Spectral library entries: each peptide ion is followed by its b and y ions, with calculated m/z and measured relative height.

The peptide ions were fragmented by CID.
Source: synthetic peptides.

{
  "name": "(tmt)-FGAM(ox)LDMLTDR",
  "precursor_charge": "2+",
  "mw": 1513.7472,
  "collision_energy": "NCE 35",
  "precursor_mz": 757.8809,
  "ions": {"290.146": [10, "y2"], "375.676": [30, "y6++"], "377.239": [100, "b1"], "432.218": [20, "y7++"], "434.260": [40, "b2"], "504.278": [90, "y4"], "505.297": [90, "b3"], "635.318": [999, "y5"], "652.333": [200, "b4"], "750.345": [220, "y6"], "765.417": [20, "b5"], "863.429": [60, "y7"], "880.444": [490, "b6"], "1010.465": [110, "y8"], "1011.484": [110, "b7"], "1081.502": [50, "y9"], "1124.568": [50, "b8"], "1138.523": [190, "y10"], "1225.616": [10, "b9"], "1340.643": [290, "b10"]}
}